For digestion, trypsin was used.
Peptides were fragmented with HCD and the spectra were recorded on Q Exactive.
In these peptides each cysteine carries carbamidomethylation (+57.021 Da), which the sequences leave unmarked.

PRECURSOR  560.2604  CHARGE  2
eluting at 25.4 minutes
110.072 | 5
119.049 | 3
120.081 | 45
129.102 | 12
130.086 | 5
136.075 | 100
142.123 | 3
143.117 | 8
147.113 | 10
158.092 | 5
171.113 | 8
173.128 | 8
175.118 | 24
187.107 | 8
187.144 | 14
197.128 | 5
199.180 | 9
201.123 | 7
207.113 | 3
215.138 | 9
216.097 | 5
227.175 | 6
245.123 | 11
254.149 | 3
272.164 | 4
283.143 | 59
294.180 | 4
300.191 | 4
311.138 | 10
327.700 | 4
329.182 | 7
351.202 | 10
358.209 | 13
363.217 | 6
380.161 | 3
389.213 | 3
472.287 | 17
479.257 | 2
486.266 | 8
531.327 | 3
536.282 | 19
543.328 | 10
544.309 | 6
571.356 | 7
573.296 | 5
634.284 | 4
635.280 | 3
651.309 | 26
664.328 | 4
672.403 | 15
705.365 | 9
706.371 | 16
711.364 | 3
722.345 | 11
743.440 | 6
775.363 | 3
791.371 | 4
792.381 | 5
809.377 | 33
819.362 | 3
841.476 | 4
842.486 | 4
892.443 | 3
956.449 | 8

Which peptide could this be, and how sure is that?
YFSAN(deam)GQGFK
Confidence in the match: high, 99%

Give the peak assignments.
immonium Y 136.08, a2 283.14, immonium F 120.08, y8 809.38, y6 651.31, y5 536.28, y1-18 129.10, y7 722.35, b2 311.14, y3 351.20, y1 147.11, y9 956.45, y1-17 130.09, y8-18 791.37, y2 294.18, y6-17 634.28, b3-18 380.16, y4 479.26

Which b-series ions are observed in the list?
b2.